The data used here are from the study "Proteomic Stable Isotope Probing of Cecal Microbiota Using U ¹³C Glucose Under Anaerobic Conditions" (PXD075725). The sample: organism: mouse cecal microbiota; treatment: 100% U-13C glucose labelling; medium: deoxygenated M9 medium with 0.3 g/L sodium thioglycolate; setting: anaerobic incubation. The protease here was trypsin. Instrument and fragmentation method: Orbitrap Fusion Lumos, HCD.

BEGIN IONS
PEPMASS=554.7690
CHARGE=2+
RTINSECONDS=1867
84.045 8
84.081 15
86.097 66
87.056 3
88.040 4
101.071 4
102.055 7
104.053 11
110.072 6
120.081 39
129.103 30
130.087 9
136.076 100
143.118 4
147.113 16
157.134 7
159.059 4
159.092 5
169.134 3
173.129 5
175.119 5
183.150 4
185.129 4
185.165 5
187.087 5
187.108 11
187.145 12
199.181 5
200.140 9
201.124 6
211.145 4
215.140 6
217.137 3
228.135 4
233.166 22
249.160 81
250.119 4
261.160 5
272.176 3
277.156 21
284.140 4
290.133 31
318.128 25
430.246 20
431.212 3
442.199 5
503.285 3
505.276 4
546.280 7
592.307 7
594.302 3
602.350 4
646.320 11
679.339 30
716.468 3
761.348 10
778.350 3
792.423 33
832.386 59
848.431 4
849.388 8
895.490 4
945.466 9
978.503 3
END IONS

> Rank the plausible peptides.
YLADSEPWK
Match confidence: 99%

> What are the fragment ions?
147.113 (y1); 430.246 (y3); 646.320 (y5); 761.348 (y6); 832.386 (y7); 945.466 (y8); 277.156 (b2); 129.103 (y1-H2O); 130.087 (y1-NH3); 249.160 (a2); 157.134 (int LA-CO); 185.129 (int LA); 284.140 (int PW); 84.045 (Imm-E-H2O); 84.081 (Imm-K-NH3); 86.097 (Imm-L/I); 88.040 (Imm-D); 102.055 (Imm-E); 136.076 (Imm-Y); 159.092 (Imm-W)

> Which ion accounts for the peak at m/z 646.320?
That's y5 at m/z 646.320, in other words the last 5 residues (SEPWK), charge 1+.

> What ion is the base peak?
m/z 136.076 is assigned as Imm-Y, that is, the immonium ion of tyrosine.

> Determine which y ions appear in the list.
y1, y3, y5, y6, y7 and y8.

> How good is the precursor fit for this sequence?
The mass error is -0.2 ppm, as the calculated m/z is 554.7691.